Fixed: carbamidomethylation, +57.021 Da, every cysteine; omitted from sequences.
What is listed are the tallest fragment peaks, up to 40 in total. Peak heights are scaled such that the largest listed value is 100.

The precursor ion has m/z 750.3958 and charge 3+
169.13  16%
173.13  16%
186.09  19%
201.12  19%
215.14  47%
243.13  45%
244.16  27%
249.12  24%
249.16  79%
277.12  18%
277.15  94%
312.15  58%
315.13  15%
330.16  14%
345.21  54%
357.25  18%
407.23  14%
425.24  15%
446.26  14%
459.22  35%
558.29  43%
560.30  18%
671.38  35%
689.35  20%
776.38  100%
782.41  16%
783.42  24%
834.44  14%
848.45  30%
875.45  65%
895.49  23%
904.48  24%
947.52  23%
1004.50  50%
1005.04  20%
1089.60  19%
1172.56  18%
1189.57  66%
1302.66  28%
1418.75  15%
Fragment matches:
m/z 345.21: y3 +PTK
m/z 446.26: y4 +T
m/z 560.30: y5 +N
m/z 689.35: y6 +E
m/z 776.38: y7 +S
m/z 875.45: y8 +V
m/z 1004.50: y9 +E
m/z 1189.57: y11 +GQ
m/z 1302.66: y12 +I
m/z 277.15: b2 +LY
m/z 848.45: b7
m/z 947.52: b8 +V
m/z 249.16: a2
m/z 186.09: internal GQ
m/z 312.15: internal PVD
m/z 315.13: internal GQE
m/z 425.24: internal LPVD
m/z 459.22: internal PVDF
m/z 558.29: internal PVDFV
m/z 671.38: internal PVDFVI
Possible peptides: {"LYLPVDFVIGQEVSENTPTK": 0.99}
Modifications: none | Calculated mass: 2248.1627 Da | Precursor mass error: +1.3 ppm | Bonds covered: 11 of 19 | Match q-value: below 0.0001 | Source protein: Phosphoglycerate kinase (pgk, O66519) | Residues: 262-281 | Precursor neutral mass: 2248.166 Da | Order not fixed by the main ion series: L1-Y2, L3-F7, G10-Q11, P18-K20

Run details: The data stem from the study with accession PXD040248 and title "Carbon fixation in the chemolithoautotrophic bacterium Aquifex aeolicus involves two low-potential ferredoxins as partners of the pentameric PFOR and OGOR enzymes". The material is from Aquifex aeolicus. The sample: strain: VF5; material: cells; medium: SME mineral medium with thiosulfate under H2/CO2; time: late exponential phase; extract: total protein extract (5% SDS), S-Trap digestion. Digestion protease: trypsin. Acquisition details: instrument Q Exactive, fragmentation HCD.